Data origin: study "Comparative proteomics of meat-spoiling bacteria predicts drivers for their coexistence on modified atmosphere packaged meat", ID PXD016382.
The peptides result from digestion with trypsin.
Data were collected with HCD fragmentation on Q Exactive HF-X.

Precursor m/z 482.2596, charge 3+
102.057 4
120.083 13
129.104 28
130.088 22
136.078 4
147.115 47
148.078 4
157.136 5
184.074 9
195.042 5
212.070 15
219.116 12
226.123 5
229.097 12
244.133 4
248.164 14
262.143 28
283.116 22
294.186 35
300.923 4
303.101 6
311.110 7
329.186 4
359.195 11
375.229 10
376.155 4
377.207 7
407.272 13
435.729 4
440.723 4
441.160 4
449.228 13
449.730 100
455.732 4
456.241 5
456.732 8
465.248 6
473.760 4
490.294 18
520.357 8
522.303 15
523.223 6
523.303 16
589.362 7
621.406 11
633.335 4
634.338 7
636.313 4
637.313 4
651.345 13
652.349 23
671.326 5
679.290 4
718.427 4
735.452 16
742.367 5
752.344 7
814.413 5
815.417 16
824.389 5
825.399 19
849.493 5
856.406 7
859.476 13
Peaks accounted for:
147.115 y1 +K
248.164 y2 +T
377.207 y3 +E
490.294 y4 +L
589.362 y5 +V
671.326 b6
742.367 b7 +A
856.406 b8 +N
129.104 y1-H2O
130.088 y1-NH3
359.195 y3-H2O
102.057 imm E
120.083 imm F
Hits:
* LGHFTDANVLETK - confident, 99%
PTMs: none; Elemental formula: C64H101N17O21; Theoretical neutral mass: 1443.7358 Da; Explained intensity: 25%; Cleavages seen: 7 of 12; Observed mass: 1443.757 Da; Order taken from the database: L1-D6
Likely also present: M[+15.9949]YEFLDK/2 at m/z 481.23, with y2 262.143, b2 311.110, y3 375.229, y4 522.303, y5 651.345, y6 814.413